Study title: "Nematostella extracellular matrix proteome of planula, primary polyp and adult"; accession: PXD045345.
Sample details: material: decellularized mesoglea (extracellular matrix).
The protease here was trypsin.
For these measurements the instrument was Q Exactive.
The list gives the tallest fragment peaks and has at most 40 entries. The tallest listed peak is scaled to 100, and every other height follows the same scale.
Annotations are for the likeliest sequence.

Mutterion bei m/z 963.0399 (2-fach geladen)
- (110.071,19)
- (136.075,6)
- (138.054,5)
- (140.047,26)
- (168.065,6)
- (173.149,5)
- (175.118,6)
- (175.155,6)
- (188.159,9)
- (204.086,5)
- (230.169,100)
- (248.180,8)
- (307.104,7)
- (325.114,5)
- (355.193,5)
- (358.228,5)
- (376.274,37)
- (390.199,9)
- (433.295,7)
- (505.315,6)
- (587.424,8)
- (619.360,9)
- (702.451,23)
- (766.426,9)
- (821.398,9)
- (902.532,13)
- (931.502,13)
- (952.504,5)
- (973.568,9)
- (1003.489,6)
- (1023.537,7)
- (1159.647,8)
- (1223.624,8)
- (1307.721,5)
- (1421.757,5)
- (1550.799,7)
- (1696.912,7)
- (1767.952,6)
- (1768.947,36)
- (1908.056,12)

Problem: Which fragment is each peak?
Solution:
230.169  intact tag
376.274  y1
505.315  y2
587.424  b1
619.360  y3
702.451  b2
766.426  y4
902.532  b4
952.504  y5
973.568  b5
1023.537  y6
1159.647  b6
1223.624  y8

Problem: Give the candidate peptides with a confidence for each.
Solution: (tmt)-K(tmt)DAEAWFNEK(tmt)
ID confidence: 0.99

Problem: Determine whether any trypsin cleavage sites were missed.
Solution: Total missed: 1 (after K1).